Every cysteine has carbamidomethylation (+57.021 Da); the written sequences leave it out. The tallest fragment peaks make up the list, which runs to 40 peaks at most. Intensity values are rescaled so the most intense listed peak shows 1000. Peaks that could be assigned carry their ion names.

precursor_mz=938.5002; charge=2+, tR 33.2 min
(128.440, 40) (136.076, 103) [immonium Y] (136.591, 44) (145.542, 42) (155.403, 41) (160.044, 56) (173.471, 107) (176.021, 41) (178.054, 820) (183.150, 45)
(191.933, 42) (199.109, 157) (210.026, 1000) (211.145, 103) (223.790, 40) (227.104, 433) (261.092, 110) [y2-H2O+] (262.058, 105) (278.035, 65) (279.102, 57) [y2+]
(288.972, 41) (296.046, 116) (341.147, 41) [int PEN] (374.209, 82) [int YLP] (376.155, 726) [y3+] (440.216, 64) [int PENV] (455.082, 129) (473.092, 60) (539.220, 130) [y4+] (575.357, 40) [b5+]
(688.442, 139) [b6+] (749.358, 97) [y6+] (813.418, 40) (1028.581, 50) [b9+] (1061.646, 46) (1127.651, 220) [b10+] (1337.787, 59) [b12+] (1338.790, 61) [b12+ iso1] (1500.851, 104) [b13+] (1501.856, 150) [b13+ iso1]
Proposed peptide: KLIGYLPENVPLYPEM
Assignment confidence: 0.90
Elemental formula: C89H138N18O24S
Intensity explained: 38%
Bonds covered: 7 of 15
From protein: Putative ABC-type transport system (ATPase component) (KsCSTR_20420, Q1Q2T1)
Residues: 74-89
Measured neutral mass: 1874.986 Da

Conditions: The specimen is from Candidatus Kuenenia stuttgartensis. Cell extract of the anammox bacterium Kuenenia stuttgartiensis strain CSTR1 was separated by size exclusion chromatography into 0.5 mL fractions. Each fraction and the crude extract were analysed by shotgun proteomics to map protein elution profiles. Experimental condition: run type: fraction series; strain: CSTR1; material: cell extract; extract: size exclusion fraction F3 (0.5 mL); fraction: F3. Digestion: trypsin. Acquisition details: instrument Orbitrap Fusion, fragmentation HCD.